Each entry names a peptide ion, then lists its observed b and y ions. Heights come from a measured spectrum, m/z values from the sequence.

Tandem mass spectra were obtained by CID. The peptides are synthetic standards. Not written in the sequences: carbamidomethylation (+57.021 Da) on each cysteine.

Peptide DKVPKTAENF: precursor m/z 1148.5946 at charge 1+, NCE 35
343.198 3 b3
409.172 4 y3
568.345 12 b5
581.257 26 y5
669.393 27 b6
709.352 21 y6
740.430 60 b7
806.404 999 y7
869.473 170 b8
905.473 138 y8
983.516 127 b9
1033.568 399 y9

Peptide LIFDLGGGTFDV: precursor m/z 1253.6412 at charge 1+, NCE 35
374.244 22 b3
481.229 48 y4
489.271 52 b4
538.251 18 y5
595.272 54 y6
602.355 74 b5
652.294 309 y7
659.376 78 b6
716.398 151 b7
765.378 319 y8
773.419 125 b8
874.467 359 b9
880.405 119 y9
1021.535 332 b10
1027.473 390 y10
1136.562 999 b11
1140.557 58 y11

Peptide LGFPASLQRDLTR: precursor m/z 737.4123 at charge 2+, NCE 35
276.167 27 y2
318.181 26 b3
389.251 525 y3
415.234 23 b4
451.264 19 y7 2+
485.777 30 b9 2+
486.271 69 b5
494.780 34 y8 2+
504.278 109 y4
530.299 67 y9 2+
543.291 34 b10 2+
573.303 40 b6
578.825 210 y10 2+
650.356 43 b12 2+
652.359 177 y11 2+
660.379 36 y5
680.870 104 y12 2+
686.387 41 b7
788.437 21 y6
814.446 30 b8
901.521 31 y7
970.547 74 b9
988.553 125 y8
1059.591 21 y9
1085.574 999 b10
1156.643 26 y10
1198.658 67 b11
1299.706 160 b12
1303.712 2 y11
1360.733 1 y12

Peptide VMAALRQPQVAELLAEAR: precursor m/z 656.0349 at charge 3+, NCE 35
188.103 1 y3 2+
231.116 53 b2
246.156 88 y2
280.164 3 y5 2+
302.153 40 b3
373.190 53 b4
375.199 199 y3
385.721 11 b7 2+
401.227 31 y7 2+
434.247 10 b8 2+
446.236 452 y4
486.274 49 b5
486.280 49 y9 2+
498.276 80 b9 2+
547.811 255 b10 2+
550.309 34 y10 2+
559.320 287 y5
583.329 222 b11 2+
598.835 146 y11 2+
642.376 77 b6
647.850 309 b12 2+
672.404 134 y6
704.392 523 b13 2+
740.915 256 y13 2+
760.935 494 b14 2+
770.434 89 b7
796.453 305 b15 2+
797.457 329 y14 2+
801.446 168 y7
832.976 146 y15 2+
860.974 151 b16 2+
867.487 137 b8
868.494 999 y16 2+
872.484 170 y8
896.493 32 b17 2+
934.015 27 y17 2+
971.552 66 y9
995.545 33 b9
1094.614 21 b10
1099.611 15 y10
1165.651 14 b11
1196.663 13 y11
1294.694 4 b12
1407.778 3 b13
1720.941 1 b16

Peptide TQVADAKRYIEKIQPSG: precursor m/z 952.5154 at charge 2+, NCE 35
329.182 19 b3
388.183 25 y4
400.219 6 b4
436.248 2 y8 2+
501.267 7 y5
515.246 16 b5
517.275 1 b9 2+
517.779 4 y9 2+
586.283 10 b6
629.362 67 y6
638.338 10 b11 2+
695.396 77 y12 2+
702.386 57 b12 2+
714.378 8 b7
752.910 23 y13 2+
758.404 142 y7
758.928 142 b13 2+
788.428 17 y14 2+
822.957 999 b14 2+
837.962 60 y15 2+
870.479 29 b8
871.483 87 b15 2+
871.488 87 y8
901.992 15 y16 2+
914.999 132 b16 2+
1033.542 12 b9
1034.552 19 y9
1146.627 64 b10
1190.653 30 y10
1275.669 97 b11
1318.748 19 y11
1389.785 50 y12
1403.764 100 b12
1504.812 10 y13
1516.848 192 b13
1575.849 9 y14
1644.907 51 b14
1674.917 3 y15

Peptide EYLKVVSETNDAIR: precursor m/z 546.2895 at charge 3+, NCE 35
175.119 118 y1
180.124 2 y3 2+
237.637 3 y4 2+
288.203 150 y2
293.113 23 b2
294.659 118 y5 2+
317.184 4 b5 2+
345.182 290 y6 2+
359.240 288 y3
366.718 9 b6 2+
406.197 10 b3
409.704 100 y7 2+
410.234 100 b7 2+
453.220 999 y8 2+
474.267 508 y4
502.754 242 y9 2+
525.279 125 b9 2+
534.292 48 b4
552.288 36 y10 2+
582.301 36 b10 2+
588.310 630 y5
616.336 391 y11 2+
633.361 15 b5
639.814 40 b11 2+
672.878 207 y12 2+
675.333 34 b12 2+
689.358 431 y6
731.875 45 b13 2+
732.429 87 b6
754.409 11 y13 2+
818.400 59 y7
819.461 44 b7
905.432 198 y8
948.504 23 b8
1004.501 3 y9
1049.551 7 b9
1103.569 1 y10
1163.594 1 b10
1349.658 1 b12

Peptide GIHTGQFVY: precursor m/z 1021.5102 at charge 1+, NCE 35
308.172 13 b3
409.219 46 b4
428.218 5 y3
466.241 22 b5
556.277 8 y4
594.299 125 b6
613.298 3 y5
714.346 32 y6
741.368 347 b7
840.436 999 b8
851.405 268 y7
964.489 4 y8

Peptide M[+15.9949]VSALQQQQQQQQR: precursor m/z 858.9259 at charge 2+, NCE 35
247.111 32 b2
303.178 221 y2
334.143 57 b3
405.180 69 b4
431.236 522 y3
472.239 15 y7 2+
518.264 256 b5
536.268 33 y8 2+
559.295 824 y4
600.297 297 y9 2+
646.323 267 b6
656.839 210 y10 2+
687.353 867 y5
692.358 89 y11 2+
735.874 786 y12 2+
774.381 360 b7
785.408 86 y13 2+
815.412 873 y6
902.440 290 b8
943.470 790 y7
1030.499 443 b9
1071.529 999 y8
1158.557 444 b10
1199.588 846 y9
1286.616 399 b11
1312.672 350 y10
1383.709 213 y11
1414.674 259 b12
1470.741 141 y12
1542.733 281 b13
1569.809 1 y13

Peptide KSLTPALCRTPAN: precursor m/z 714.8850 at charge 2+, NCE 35
204.098 1 y2
216.134 7 b2
301.151 44 y3
329.218 22 b3
356.224 6 b7 2+
402.198 25 y4
416.211 4 y7 2+
430.266 122 b4
436.239 2 b8 2+
500.256 114 y9 2+
514.289 9 b9 2+
527.319 9 b5
550.779 43 y10 2+
558.299 44 y5
564.813 31 b10 2+
598.356 43 b6
607.322 9 y11 2+
613.340 16 b11 2+
648.858 176 b12 2+
650.838 38 y12 2+
718.330 12 y6
831.414 68 y7
871.471 25 b8
902.451 53 y8
999.504 999 y9
1027.572 26 b9
1100.552 144 y10
1128.619 72 b10
1213.636 66 y11
1225.672 1 b11
1296.709 5 b12
1300.668 125 y12

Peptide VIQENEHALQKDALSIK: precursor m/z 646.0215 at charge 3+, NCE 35
213.160 46 b2
230.660 1 y4 2+
260.197 4 y2
341.218 29 b3
347.229 9 y3
387.740 10 y7 2+
451.769 6 y8 2+
460.313 12 y4
470.261 11 b4
508.311 18 y9 2+
531.350 36 y5
543.830 24 y10 2+
581.796 8 b10 2+
584.304 4 b5
612.359 24 y11 2+
646.377 1 y6
676.880 20 y12 2+
703.357 36 b12 2+
713.346 5 b6
733.902 124 y13 2+
738.876 3 b13 2+
774.472 20 y7
798.423 289 y14 2+
838.934 20 b15 2+
850.405 9 b7
862.452 999 y15 2+
895.476 8 b16 2+
902.531 14 y8
921.442 10 b8
1015.615 3 y9
1034.526 13 b9
1162.585 11 b10
1223.711 4 y11
1290.680 1 b11

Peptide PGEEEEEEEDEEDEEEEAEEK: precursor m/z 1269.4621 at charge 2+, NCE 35
405.198 33 y3
413.167 183 b4
476.235 255 y4
542.209 235 b5
605.278 200 y5
671.252 318 b6
683.262 12 y11 2+
734.320 245 y6
800.294 290 b7
863.363 310 y7
869.818 27 y14 2+
929.337 332 b8
992.405 664 y8
998.861 68 y16 2+
1058.380 438 b9
1107.432 654 y9
1173.407 999 b10
1220.936 32 y20 2+
1236.475 537 y10
1302.449 171 b11
1365.518 828 y11
1431.492 272 b12
1480.545 896 y12
1546.519 463 b13
1609.587 631 y13
1675.561 180 b14
1738.630 530 y14
1804.604 171 b15
1867.672 287 y15
1933.646 150 b16
1996.715 152 y16

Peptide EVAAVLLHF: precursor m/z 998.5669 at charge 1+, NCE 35
300.155 4 b3
303.145 116 y2
371.193 24 b4
416.229 149 y3
470.261 59 b5
529.313 194 y4
583.345 299 b6
628.382 58 y5
696.429 387 b7
699.419 88 y6
770.456 87 y7
833.488 999 b8
869.524 27 y8

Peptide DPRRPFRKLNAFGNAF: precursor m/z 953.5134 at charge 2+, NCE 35
351.166 1 y3
369.188 1 b3
491.261 1 y9 2+
525.289 1 b4
527.307 1 b8 2+
555.256 1 y5
583.849 3 b9 2+
622.342 1 b5
626.293 1 y6
640.870 3 b10 2+
676.389 1 b11 2+
691.372 1 y12 2+
740.336 1 y7
769.410 5 b6
769.423 5 y13 2+
778.434 3 b13 2+
835.455 2 b14 2+
847.474 19 y14 2+
853.420 6 y8
870.974 7 b15 2+
896.000 999 y15 2+
925.511 1 b7
981.515 2 y9
1053.606 1 b8
1137.616 1 y10
1166.691 1 b9
1280.733 1 b10
1284.685 1 y11
1351.771 1 b11
1381.738 4 y12
1537.839 2 y13
1555.860 1 b13
1790.993 1 y15

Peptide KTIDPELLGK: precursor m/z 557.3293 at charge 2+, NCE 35
204.134 67 y2
230.150 31 b2
280.176 1 y5 2+
317.218 55 y3
328.703 7 y6 2+
343.234 22 b3
386.216 6 y7 2+
399.224 3 b7 2+
430.302 98 y4
458.261 525 b4
484.277 7 b9 2+
493.282 6 y9 2+
559.345 1 y5
656.398 999 y6
684.356 58 b6
771.425 180 y7
797.440 50 b7
884.509 295 y8
910.524 111 b8
967.546 123 b9
985.556 542 y9